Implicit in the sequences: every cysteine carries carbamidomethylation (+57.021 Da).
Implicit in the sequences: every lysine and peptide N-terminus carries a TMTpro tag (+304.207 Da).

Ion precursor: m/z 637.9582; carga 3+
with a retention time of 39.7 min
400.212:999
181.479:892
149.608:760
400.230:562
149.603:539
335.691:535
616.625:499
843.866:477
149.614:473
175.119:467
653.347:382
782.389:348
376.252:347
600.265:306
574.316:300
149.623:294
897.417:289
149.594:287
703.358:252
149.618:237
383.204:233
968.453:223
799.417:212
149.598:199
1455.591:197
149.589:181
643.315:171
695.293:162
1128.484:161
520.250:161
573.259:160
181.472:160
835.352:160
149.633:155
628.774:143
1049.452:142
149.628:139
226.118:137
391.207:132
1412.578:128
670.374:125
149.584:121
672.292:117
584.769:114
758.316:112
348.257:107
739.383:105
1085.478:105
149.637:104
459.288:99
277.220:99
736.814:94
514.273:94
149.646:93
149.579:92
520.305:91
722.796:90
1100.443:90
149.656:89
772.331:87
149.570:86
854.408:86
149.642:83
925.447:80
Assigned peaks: 175.119 -> y1 +R | 400.230 -> y3 +PQ | 670.374 -> y6 +GGR | 335.691 -> y6++ | 799.417 -> y7 +E | 400.212 -> y7++ | 573.259 -> y10++ +CAD | 695.293 -> y12++ +DE | 376.252 -> b1 +A | 383.204 -> y3-NH3 | 653.347 -> y6-NH3 | 782.389 -> y7-NH3 | 391.207 -> y7-H2O++ | 897.417 -> y8-NH3 | 968.453 -> y9-NH3 | 1128.484 -> y10-NH3 | 628.774 -> y11-H2O++ | 459.288 -> b2-CH4SO | 574.316 -> b3-CH4SO | 703.358 -> b4-CH4SO | 1049.452 -> b7-CH4SO | 348.257 -> a1 | 616.625 -> parent-CH4SO+++
Proposed sequence: AM(ox)DECADEGGRPQR (very high, 99%)
Modified residues: oxidation on M2
Backbone bonds with an ion: 7 of 13
Order not shown by the fragments: D3-E4, C5-D7, G9-R11, P12-Q13

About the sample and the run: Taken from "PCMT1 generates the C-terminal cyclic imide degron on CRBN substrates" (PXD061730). Organisms in this study: Homo sapiens and Mus musculus. Digestion: trypsin. Tandem mass spectra were obtained on Orbitrap Eclipse by means of HCD fragmentation.